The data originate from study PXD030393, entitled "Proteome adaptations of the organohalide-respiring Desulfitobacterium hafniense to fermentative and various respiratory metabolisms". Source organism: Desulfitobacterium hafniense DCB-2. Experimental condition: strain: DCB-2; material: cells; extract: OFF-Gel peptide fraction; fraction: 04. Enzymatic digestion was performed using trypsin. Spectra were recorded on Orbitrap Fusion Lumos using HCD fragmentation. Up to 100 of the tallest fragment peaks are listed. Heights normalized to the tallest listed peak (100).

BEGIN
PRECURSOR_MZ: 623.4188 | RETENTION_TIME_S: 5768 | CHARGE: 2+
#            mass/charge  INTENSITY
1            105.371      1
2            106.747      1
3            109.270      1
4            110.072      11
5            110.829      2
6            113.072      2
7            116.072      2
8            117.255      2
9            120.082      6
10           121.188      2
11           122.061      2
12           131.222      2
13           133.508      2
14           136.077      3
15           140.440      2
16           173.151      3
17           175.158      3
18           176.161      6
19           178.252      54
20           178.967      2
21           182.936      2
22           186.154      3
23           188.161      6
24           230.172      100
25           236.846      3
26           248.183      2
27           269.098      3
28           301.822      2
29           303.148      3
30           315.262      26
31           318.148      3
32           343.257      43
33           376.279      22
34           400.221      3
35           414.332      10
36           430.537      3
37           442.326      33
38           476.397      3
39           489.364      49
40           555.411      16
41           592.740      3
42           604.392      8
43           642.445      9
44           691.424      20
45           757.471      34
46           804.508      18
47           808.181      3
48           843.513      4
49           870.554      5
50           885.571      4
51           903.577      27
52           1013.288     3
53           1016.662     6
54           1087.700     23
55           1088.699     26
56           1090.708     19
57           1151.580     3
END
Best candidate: [TMT6plex]-IVLSDLK[TMT6plex] (confident, 99%)
PTMs: a TMT 6/10/11-plex tag on the N-terminus and a TMT 6/10/11-plex tag on K7
Formula: C52[13C]8H106N10[15N]2O15
Precursor error: +9.7 ppm
Matched intensity: 65%
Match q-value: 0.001
Taxon: Desulfitobacterium hafniense
Neutral mass: 1244.823 Da
Residues the ladder does not order: none
Explained peaks:
m/z 230.172: intact tag
m/z 315.262: a1
m/z 343.257: b1
m/z 376.279: y1
m/z 414.332: a2
m/z 442.326: b2
m/z 489.364: y2
m/z 555.411: b3
m/z 604.392: y3
m/z 642.445: b4
m/z 691.424: y4
m/z 757.471: b5
m/z 804.508: y5
m/z 870.554: b6
m/z 885.571: y6-H2O
m/z 903.577: y6